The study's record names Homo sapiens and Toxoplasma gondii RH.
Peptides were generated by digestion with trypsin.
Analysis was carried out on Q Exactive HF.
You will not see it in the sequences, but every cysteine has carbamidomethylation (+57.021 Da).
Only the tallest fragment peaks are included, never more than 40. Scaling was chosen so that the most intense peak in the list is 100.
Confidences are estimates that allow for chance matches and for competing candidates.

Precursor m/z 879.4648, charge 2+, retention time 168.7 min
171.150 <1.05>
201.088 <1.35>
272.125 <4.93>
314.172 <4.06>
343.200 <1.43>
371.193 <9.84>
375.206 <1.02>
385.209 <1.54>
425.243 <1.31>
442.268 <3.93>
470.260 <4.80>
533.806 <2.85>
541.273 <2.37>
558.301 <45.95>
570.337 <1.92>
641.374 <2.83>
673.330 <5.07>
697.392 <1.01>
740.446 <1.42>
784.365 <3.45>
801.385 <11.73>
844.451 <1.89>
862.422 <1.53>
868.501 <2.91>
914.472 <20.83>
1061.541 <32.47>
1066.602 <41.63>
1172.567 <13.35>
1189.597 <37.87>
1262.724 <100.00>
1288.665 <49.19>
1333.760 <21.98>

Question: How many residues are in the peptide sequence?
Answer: Number of residues: 16.

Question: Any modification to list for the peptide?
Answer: No, none to report.

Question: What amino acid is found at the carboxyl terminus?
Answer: Arginine (R).

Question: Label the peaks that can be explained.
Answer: 171.150 = a2, 272.125 = internal VDG, 314.172 = b3, 343.200 = a4, 371.193 = b4, 375.206 = internal VQF, 442.268 = a5, 470.260 = b5, 541.273 = y5-NH3, 558.301 = y5, 673.330 = y6, 697.392 = b7, 784.365 = y7-NH3, 801.385 = y7, 844.451 = b8, 914.472 = y8, 1061.541 = y9, 1172.567 = y10-NH3, 1189.597 = y10, 1288.665 = y11

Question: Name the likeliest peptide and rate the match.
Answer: VVDGVVQFLQDPASQR
Reliability: confident, 99%
Lower-ranked matches: nothing close

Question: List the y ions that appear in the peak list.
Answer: y5, y6, y7, y8, y9, y10 and y11.

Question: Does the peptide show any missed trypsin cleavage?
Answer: No site was missed.